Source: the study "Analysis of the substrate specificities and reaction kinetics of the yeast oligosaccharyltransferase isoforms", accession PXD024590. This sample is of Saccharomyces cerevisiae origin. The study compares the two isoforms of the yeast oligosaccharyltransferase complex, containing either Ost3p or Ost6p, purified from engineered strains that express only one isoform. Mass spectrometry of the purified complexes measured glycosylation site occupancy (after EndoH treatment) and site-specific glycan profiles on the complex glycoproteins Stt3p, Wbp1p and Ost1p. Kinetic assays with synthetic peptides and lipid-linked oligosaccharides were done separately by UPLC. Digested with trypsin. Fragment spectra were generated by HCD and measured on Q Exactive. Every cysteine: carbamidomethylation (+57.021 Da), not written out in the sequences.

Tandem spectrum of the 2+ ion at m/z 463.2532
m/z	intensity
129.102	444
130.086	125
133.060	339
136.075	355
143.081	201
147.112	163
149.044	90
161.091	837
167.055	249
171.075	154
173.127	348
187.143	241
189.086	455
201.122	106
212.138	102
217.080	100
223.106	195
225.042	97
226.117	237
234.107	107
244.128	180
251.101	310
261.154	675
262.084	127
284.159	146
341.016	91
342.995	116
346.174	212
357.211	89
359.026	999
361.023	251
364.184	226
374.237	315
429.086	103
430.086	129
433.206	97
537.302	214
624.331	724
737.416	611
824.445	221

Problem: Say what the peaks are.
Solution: 147.112 (y1), 261.154 (y2), 374.237 (y3), 537.302 (y4), 624.331 (y5), 737.416 (y6), 824.445 (y7), 189.086 (b2), 129.102 (y1-H2O), 130.086 (y1-NH3), 244.128 (y2-NH3), 357.211 (y3-NH3), 171.075 (b2-H2O), 284.159 (b3-H2O), 161.091 (a2), 173.127 (int. SL-CO), 201.122 (int. SL), 223.106 (int. SY-CO), 251.101 (int. SY), 346.174 (int. LSY-H2O), 364.184 (int. LSY), 136.075 (imm(Y))

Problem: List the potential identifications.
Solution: TSLSYLNK, secure, 99%

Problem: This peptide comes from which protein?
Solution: Guanine-nucleotide exchange factor YEL1 (YEL1, P34225), residues 416 to 423.